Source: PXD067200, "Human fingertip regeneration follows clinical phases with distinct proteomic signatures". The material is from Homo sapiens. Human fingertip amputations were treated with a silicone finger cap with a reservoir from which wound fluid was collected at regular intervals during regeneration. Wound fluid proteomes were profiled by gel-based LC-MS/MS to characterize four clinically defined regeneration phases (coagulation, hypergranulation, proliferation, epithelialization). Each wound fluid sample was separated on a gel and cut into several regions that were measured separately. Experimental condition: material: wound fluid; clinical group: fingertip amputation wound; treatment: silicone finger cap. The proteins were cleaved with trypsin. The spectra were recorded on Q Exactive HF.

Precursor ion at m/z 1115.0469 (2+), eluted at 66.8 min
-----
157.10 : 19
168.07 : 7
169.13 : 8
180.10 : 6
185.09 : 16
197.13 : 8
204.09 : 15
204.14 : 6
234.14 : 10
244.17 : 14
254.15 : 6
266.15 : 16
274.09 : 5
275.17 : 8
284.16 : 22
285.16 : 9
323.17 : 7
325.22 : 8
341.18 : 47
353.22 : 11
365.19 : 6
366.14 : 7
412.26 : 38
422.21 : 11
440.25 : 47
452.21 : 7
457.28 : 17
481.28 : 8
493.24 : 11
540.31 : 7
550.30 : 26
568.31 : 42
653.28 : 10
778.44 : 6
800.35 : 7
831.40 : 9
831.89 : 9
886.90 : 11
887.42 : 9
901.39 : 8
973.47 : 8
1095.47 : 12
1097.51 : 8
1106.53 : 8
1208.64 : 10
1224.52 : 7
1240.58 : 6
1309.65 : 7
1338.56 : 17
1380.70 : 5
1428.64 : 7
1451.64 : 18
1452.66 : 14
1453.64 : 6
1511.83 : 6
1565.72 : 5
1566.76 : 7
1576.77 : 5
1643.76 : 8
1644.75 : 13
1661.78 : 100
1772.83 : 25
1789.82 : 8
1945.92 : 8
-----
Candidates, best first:
#1 SPVGVQPILNEH(cam)TFC(cam)AGMSK (confidence 0.90)
Modified residues: carbamidomethylation on H12 and carbamidomethylation on C15; Mass error: +3.3 ppm; Share of listed intensity explained: 76%; Cleavages seen: 16 of 19; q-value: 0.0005; From protein: Haptoglobin (HP, P00738); Species: Homo sapiens
Peak assignments:
a2 157.10
PV-CO internal 169.13
b2 185.09
PV internal 197.13
y2 234.14
PVG internal 254.15
b3-H2O 266.15
b3 284.16
GVQ internal 285.16
b4-H2O 323.17
b4 341.18
PVGV internal 353.22
y3 365.19
a5 412.26
y4 422.21
b5 440.25
PVGVQ internal 481.28
y5 493.24
a6 540.31
b6-H2O 550.30
b6 568.31
y6 653.28
b8 778.44
y7 800.35
y14++ 831.40
y15-NH3++ 886.90
y8 901.39
y17++ 973.47
y9 1095.47
p-NH3++ 1106.53
y10 1224.52
y11 1338.56
y12 1451.64
y14-H2O 1643.76
y14-NH3 1644.75
y14 1661.78
y15-NH3 1772.83
y15 1789.82
y17 1945.92